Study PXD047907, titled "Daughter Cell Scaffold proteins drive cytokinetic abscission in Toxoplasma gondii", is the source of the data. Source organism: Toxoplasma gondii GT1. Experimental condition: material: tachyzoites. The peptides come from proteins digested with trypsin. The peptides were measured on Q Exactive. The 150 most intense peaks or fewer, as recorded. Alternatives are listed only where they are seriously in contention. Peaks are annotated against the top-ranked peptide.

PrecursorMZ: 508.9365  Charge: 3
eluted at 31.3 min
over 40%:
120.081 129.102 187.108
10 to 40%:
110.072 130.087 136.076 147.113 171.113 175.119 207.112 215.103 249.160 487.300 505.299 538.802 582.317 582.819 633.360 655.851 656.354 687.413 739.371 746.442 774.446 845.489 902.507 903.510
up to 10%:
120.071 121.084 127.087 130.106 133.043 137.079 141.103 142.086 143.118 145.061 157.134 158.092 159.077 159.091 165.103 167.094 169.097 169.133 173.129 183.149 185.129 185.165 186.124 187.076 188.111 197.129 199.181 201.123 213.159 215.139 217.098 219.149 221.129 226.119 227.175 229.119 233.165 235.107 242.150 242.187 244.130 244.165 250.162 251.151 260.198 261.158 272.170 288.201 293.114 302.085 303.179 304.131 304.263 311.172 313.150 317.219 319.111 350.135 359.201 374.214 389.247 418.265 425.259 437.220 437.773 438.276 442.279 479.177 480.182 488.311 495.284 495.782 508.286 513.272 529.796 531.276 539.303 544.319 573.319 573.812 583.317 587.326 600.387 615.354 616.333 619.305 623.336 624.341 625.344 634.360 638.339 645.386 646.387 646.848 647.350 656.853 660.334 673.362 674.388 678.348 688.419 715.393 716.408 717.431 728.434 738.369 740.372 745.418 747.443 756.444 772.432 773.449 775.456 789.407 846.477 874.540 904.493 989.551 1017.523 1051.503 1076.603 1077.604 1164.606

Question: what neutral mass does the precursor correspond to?
Take the m/z, subtract 1.00728, multiply what remains by 3, and you get 1523.788 Da.

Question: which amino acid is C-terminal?
That is lysine (K).

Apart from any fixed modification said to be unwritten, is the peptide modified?
No, there is none to report.

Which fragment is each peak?
187.108 [a2]; 120.081 [F immonium]; 129.102 [y1-H2O]; 582.317 [y11++]; 655.851 [y12++]; 656.354 [y12++ isotope]; 746.442 [y7]; 147.113 [y1]; 582.819 [y11++ isotope]; 171.113 [int. GI]; 215.103 [b2]; 538.802 [y10++]; 207.112 [int. FS-CO]; 633.360 [y6]; 130.087 [y1-NH3]; 505.299 [y5]; 143.118 [int. GI-CO]; 1076.603 [y10]; 539.303 [y10++ isotope]; 201.123 [y4-NH3++]; 260.198 [y2]; 235.107 [int. FS]; 646.848 [y12-H2O++]; 874.540 [y8]; 747.443 [y7 isotope]; 188.111 [a2 isotope]; 583.317 [y11++ 2nd isotope]; 495.284 [y9++]; 317.219 [y3]; 121.084 [F immonium isotope]; 656.853 [y12++ 2nd isotope]; 242.150 [int. LQ]; 616.333 [y6-NH3]; 634.360 [y6 isotope]; 647.350 [y12-H2O++ isotope]; 573.319 [y11-H2O++]; 437.773 [y8++]; 418.265 [y4]; 130.106 [y1-H2O isotope]; 244.130 [int. DK]; 529.796 [y10-H2O++]; 159.077 [int. TG]; 615.354 [y6-H2O]; 495.782 [y9++ isotope]; 438.276 [y8++ isotope]; 728.434 [y7-H2O]; 217.098 [int. FS-H2O]; 1077.604 [y10 isotope]; 242.187 [y2-H2O]

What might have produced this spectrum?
{"DVFSSDKLQSTGIK": "99%"}

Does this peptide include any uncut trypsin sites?
The number of missed sites is 1: after K7.

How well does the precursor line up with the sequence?
The computed m/z is 508.9350; the error is therefore +3.0 ppm.

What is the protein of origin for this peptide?
RNA helicase (TGGT1_226250, A0A125YSI6), residues 192 to 205.

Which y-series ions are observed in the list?
y1, y2, y3, y4, y5, y6, y7, y8, y9, y10, y11 and y12.